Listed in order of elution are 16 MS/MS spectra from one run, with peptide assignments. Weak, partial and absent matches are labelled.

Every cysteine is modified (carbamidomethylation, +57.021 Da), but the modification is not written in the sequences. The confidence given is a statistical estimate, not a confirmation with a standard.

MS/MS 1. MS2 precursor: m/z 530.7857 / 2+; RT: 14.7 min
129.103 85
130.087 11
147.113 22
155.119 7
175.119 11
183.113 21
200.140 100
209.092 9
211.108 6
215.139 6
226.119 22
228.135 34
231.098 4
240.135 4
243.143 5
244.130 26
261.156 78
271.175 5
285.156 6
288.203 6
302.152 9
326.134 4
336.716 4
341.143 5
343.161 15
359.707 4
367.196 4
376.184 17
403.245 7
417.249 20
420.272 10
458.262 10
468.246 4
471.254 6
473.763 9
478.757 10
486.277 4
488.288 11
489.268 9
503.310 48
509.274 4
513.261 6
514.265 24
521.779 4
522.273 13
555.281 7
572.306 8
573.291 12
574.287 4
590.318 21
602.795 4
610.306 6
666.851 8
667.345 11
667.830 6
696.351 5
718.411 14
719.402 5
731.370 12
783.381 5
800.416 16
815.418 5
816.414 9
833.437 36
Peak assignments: {"a2": 200.14, "y1-18": 129.10, "y2": 261.16, "y7": 833.44, "b2": 228.14, "y2-17": 244.13, "y1": 147.11, "y5": 590.32, "y3": 376.18, "b7": 800.42, "b3": 343.16, "y6": 718.41, "precursor-17^2+": 522.27, "y5-17": 573.29, "y1-17": 130.09, "internal LDKT": 458.26, "y7-17": 816.41, "y4": 489.27, "y8^2+": 473.76, "b5": 572.31, "b5-17": 555.28, "b2-17": 211.11, "internal TI": 215.14, "b4": 471.25, "y2-18": 243.14, "b3-17": 326.13, "y6^2+": 359.71, "precursor-18^2+": 521.78}
Possible identities:
  NLDKTIDNK | 99%
Monoisotopic mass: 1059.5560 Da; Precursor mass error: +0.8 ppm; Backbone bonds with an ion: 8 of 8; Order not shown by the fragments: none

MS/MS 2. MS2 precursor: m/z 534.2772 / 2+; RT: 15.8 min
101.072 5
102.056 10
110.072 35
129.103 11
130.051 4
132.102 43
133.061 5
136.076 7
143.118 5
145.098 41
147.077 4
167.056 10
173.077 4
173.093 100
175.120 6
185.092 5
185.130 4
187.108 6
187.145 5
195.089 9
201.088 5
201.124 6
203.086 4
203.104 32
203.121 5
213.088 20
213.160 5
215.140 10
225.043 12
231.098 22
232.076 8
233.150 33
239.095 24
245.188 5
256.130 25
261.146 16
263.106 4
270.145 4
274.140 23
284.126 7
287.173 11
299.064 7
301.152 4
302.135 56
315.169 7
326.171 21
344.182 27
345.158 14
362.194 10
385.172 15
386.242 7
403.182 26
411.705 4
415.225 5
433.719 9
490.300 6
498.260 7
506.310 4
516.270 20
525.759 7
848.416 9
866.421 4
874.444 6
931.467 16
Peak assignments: nothing assigned
Possible identities: unassigned

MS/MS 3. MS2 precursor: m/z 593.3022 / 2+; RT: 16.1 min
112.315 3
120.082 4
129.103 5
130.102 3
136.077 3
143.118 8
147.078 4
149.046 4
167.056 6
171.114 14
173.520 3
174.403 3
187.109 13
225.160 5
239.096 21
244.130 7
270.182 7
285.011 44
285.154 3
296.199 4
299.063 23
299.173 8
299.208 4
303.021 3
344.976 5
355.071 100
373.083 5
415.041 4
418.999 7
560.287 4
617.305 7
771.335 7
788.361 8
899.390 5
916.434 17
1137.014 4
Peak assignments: {"y12": 916.43, "b2": 171.11, "y2-17": 187.11, "y10": 788.36, "a2": 143.12, "y8": 617.31, "b3": 270.18, "y10-17": 771.34, "y12-17": 899.39, "y1-18": 129.10, "y7": 560.29}
Possible identities:
  GLVGAGNGGGGANGK | 90%
Monoisotopic mass: 1184.5898 Da; Precursor mass error: +0.0 ppm; Backbone bonds with an ion: 5 of 14; Order not shown by the fragments: G1-L2, G4-A5, G6-N7, G9-K15

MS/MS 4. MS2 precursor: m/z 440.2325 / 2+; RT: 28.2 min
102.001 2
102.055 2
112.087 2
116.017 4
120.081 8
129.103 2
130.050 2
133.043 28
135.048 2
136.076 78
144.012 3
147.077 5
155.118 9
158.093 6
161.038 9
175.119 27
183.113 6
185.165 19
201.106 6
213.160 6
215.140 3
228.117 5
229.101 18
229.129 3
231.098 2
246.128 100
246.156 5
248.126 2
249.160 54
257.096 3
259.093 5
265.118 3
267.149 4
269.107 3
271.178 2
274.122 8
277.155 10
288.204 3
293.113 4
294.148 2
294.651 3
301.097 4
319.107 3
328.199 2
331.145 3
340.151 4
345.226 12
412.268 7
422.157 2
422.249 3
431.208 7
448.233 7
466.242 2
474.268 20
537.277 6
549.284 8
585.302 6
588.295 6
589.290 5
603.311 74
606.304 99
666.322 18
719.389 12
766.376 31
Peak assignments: {"imm(Y)": 136.08, "y5": 603.31, "a2": 249.16, "y6": 766.38, "y1": 175.12, "y4": 474.27, "b2": 277.16, "y5-18": 585.30, "y1-17": 158.09, "y2": 288.20, "imm(R-17)": 112.09, "imm(E)": 102.06, "y2-17": 271.18}
Possible identities:
  LYEGEIR | 80%
  something unlisted | 20%

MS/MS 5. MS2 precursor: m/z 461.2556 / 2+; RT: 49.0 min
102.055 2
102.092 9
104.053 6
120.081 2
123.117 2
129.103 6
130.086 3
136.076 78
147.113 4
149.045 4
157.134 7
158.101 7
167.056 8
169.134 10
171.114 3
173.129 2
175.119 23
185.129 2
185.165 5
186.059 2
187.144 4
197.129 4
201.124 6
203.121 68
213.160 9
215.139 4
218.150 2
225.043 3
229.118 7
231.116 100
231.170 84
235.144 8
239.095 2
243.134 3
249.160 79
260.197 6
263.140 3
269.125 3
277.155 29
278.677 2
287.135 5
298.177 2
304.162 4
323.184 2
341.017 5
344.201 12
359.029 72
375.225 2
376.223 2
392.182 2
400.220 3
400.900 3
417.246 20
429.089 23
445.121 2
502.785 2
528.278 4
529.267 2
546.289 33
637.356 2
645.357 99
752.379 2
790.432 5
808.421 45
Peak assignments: {"y5": 645.36, "a2": 249.16, "imm(Y)": 136.08, "y6": 808.42, "y4": 546.29, "b2": 277.16, "y1": 175.12, "y3": 417.25, "internal YV-28": 235.14, "internal VE": 229.12, "internal VE-28": 201.12, "y2-17": 287.14, "y2": 304.16, "y4-18": 528.28, "internal EI-28": 215.14, "internal YV": 263.14, "y3-17": 400.22, "internal EI": 243.13, "internal YVE": 392.18, "y4-17": 529.27, "imm(E)": 102.06, "b3": 376.22, "y5^2+": 323.18}
Possible identities:
  IYVEIER | 95%
Monoisotopic mass: 920.4967 Da; Precursor mass error: -0.1 ppm; Backbone bonds with an ion: 6 of 6; Order not shown by the fragments: none

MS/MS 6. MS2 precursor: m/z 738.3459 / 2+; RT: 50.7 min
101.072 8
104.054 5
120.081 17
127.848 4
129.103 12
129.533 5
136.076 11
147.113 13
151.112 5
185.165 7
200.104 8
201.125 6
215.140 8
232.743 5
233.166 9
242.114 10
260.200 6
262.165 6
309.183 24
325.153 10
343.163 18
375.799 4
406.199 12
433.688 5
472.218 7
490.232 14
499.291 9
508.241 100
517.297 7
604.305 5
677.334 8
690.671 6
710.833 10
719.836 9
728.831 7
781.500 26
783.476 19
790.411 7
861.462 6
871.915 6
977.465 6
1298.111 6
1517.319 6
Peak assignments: nothing assigned
Possible identities: none found

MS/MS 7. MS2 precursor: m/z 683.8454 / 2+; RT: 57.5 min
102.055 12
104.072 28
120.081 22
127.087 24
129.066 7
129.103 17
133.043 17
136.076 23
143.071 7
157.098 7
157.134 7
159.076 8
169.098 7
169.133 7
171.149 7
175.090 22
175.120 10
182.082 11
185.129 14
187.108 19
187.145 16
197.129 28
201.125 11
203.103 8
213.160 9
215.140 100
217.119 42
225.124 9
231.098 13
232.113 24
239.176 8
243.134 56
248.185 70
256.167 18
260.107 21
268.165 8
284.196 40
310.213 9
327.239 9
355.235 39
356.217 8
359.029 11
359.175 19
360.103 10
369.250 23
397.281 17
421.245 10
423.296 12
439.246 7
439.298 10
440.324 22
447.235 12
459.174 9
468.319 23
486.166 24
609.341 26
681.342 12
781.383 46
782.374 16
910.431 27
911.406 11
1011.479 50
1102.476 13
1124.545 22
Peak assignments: {"a2": 215.14, "b2": 243.13, "y9": 1011.48, "y7": 781.38, "y8": 910.43, "y5": 609.34, "imm(Y)": 136.08, "y10": 1124.55, "a1": 102.06, "y1": 182.08, "b2-18": 225.12, "b3": 356.22}
Possible identities:
  EIITEGDGRTIY | 80%
  something unlisted | 20%

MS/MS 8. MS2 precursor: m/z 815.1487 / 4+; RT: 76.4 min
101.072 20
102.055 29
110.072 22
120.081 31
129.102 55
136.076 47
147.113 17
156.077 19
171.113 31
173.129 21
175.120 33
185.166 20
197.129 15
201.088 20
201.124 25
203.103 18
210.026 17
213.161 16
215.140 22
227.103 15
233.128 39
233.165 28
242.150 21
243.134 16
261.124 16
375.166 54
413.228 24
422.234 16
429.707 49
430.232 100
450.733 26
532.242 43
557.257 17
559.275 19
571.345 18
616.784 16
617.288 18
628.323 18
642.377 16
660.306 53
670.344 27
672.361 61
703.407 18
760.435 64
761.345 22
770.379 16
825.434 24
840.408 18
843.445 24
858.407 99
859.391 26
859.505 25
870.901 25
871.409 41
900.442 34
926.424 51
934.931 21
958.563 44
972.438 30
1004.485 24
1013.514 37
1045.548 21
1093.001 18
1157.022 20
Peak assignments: {"y8": 858.41, "internal PYN": 375.17, "y6": 660.31, "y8^2+": 429.71, "imm(Y)": 136.08, "y5": 532.24, "b19^2+": 1013.51, "y1": 175.12, "imm(F)": 120.08, "y9": 972.44, "a1": 102.06, "b19-18^2+": 1004.49, "a2": 215.14, "y7": 761.35, "imm(H)": 110.07, "imm(Q)": 101.07, "y8-18": 840.41, "y11^2+ M+1": 617.29, "y11^2+": 616.78, "b2": 243.13}
Possible identities:
  ELLSVHGKDSLPEFATTAEPYNPTQGGNER | 90%
Monoisotopic mass: 3256.5636 Da; Precursor mass error: +0.6 ppm; Backbone bonds with an ion: 8 of 29; Order not shown by the fragments: E1-L2, L3-E19, P20-Y21, G26-E29

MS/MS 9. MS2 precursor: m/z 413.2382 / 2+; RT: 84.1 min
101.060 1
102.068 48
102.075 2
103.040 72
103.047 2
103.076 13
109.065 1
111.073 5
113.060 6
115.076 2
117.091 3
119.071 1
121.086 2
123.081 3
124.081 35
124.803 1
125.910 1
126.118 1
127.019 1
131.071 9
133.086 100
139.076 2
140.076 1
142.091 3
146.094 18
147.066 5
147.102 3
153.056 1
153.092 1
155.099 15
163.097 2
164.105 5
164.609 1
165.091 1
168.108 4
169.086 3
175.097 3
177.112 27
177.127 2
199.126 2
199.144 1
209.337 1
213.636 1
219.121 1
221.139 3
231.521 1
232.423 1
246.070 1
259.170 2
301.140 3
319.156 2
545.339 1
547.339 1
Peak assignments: nothing assigned
Possible identities: unassigned

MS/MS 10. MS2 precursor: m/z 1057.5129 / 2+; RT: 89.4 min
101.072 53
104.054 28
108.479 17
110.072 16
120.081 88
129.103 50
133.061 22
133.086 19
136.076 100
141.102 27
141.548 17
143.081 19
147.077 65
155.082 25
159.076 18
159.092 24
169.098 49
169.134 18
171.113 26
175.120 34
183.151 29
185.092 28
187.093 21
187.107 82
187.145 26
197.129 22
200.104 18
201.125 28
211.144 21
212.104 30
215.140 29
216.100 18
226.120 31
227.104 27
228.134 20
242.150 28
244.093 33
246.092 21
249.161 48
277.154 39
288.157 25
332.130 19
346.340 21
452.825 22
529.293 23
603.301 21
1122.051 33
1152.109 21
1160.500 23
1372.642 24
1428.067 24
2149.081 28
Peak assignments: nothing assigned
Possible identities: no peptide assigned

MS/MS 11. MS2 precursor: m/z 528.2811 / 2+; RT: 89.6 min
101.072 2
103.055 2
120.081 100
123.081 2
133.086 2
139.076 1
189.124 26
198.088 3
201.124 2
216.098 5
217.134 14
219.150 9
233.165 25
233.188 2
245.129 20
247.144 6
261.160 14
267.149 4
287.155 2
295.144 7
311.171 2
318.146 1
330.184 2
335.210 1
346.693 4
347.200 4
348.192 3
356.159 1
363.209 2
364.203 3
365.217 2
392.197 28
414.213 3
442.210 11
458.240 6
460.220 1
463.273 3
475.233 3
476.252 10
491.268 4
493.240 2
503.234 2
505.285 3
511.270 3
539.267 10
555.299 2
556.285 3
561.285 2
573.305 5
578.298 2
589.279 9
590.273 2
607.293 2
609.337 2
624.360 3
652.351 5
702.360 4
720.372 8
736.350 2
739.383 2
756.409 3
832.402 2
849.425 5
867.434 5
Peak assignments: nothing assigned
Possible identities: unidentified

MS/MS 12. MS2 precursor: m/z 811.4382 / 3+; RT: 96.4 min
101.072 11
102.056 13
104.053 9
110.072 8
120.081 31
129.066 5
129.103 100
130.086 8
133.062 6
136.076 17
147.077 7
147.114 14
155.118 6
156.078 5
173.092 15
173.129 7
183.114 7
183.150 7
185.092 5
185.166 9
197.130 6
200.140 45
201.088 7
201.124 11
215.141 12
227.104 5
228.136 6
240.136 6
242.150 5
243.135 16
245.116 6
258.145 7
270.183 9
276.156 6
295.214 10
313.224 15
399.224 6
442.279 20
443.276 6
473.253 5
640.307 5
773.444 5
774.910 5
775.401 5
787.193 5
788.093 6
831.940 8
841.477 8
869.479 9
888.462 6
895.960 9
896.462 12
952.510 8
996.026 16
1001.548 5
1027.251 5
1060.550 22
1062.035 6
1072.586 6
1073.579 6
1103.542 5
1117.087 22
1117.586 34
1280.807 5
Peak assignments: {"y1-18": 129.10, "b2": 200.14, "y19^2+ M+1": 1117.59, "y18^2+": 1060.55, "y19^2+": 1117.09, "internal TAIR": 442.28, "y17^2+": 996.03, "b3": 313.22, "y1": 147.11, "imm(E)": 102.06, "y15^2+ M+1": 896.46, "b3-18": 295.21, "imm(M)": 104.05, "y15^2+": 895.96, "y1-17": 130.09, "y16^2+": 952.51, "b2-17": 183.11, "y2-18": 258.15, "y2": 276.16, "y13^2+": 774.91}
Possible identities:
  AKIESLELEMETAIRDLTLEK | 90%
Monoisotopic mass: 2431.2880 Da; Precursor mass error: +2.0 ppm; Backbone bonds with an ion: 8 of 20; Order not shown by the fragments: A1-K2, E7-L8, E9-L19

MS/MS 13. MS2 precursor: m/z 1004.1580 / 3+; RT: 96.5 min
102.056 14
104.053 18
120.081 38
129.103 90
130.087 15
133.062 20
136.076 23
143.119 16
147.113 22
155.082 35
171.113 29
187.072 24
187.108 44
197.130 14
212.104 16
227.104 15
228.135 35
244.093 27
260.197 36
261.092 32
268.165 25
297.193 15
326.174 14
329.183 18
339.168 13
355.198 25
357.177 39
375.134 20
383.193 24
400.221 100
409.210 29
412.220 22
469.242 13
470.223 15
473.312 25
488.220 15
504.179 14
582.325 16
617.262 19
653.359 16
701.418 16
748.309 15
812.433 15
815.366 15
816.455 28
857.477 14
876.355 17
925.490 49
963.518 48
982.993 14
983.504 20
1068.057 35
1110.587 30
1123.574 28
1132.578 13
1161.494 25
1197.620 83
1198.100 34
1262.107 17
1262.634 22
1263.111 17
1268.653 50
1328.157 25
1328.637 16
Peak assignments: {"y7-17^2+": 400.22, "y1-18": 129.10, "y10": 1197.62, "y11": 1268.65, "y16^2+": 925.49, "y8": 963.52, "b4": 357.18, "imm(F)": 120.08, "y2": 260.20, "b3": 228.14, "y19^2+": 1068.06, "internal EM": 261.09, "y9": 1110.59, "b2": 171.11, "y7": 816.46, "y20-17^2+": 1123.57, "internal GGE": 244.09, "internal PEK": 355.20, "y4": 473.31, "b11": 1161.49, "internal GE": 187.07, "internal GIDP": 383.19, "y1": 147.11, "internal GGEM": 375.13, "b6": 617.26, "imm(M)": 104.05, "a4": 329.18, "b8": 876.36, "internal PEKNLA": 653.36, "internal PEKNL": 582.33, "y6": 701.42, "a2": 143.12, "internal DPEK": 470.22, "y14^2+": 812.43, "b5": 488.22, "b7": 748.31, "b15^2+": 815.37, "y1-17": 130.09, "internal PE": 227.10, "y17^2+": 982.99, "internal IDP": 326.17, "imm(E)": 102.06, "internal PEKN": 469.24, "b4-18": 339.17}
Possible identities:
  LGGEMEMQGIDPEKNLASFFDEVNVIK | 99%
Monoisotopic mass: 3009.4464 Da; Precursor mass error: +1.9 ppm; Backbone bonds with an ion: 20 of 26; Order not shown by the fragments: L1-G2, G9-I10, P12-E13, K14-N15, E22-V23, N24-V25

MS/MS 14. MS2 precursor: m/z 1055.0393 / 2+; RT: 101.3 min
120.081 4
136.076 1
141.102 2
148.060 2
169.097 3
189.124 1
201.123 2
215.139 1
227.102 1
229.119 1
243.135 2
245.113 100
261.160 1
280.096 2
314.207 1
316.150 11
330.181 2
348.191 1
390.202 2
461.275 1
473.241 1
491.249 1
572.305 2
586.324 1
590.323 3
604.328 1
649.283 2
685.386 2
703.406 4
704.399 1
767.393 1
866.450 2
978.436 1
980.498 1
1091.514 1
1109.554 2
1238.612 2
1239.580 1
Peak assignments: nothing assigned
Possible identities: unidentified

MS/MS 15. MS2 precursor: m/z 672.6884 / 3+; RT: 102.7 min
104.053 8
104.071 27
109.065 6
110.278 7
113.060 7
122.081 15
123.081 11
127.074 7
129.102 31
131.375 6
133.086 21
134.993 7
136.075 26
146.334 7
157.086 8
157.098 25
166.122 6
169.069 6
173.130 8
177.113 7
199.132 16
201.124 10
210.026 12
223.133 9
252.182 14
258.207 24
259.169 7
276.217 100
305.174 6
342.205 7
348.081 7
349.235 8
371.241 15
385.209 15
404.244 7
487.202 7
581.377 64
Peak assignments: nothing assigned
Possible identities: not identified

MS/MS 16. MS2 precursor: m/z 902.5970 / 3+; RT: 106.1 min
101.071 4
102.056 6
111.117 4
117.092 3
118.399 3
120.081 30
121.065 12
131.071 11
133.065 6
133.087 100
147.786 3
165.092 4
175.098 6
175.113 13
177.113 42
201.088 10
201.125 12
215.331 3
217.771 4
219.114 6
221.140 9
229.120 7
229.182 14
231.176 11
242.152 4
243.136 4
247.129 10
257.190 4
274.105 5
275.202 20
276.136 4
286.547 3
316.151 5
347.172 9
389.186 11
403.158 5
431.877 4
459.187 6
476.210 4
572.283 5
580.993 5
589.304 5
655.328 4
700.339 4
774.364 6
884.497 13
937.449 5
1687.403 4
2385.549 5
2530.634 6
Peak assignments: nothing assigned
Possible identities: not identified

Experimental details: The biological source of the sample is Marchantia polymorpha. Cleaved with trypsin. MS2 spectra: HCD, acquired on Q Exactive.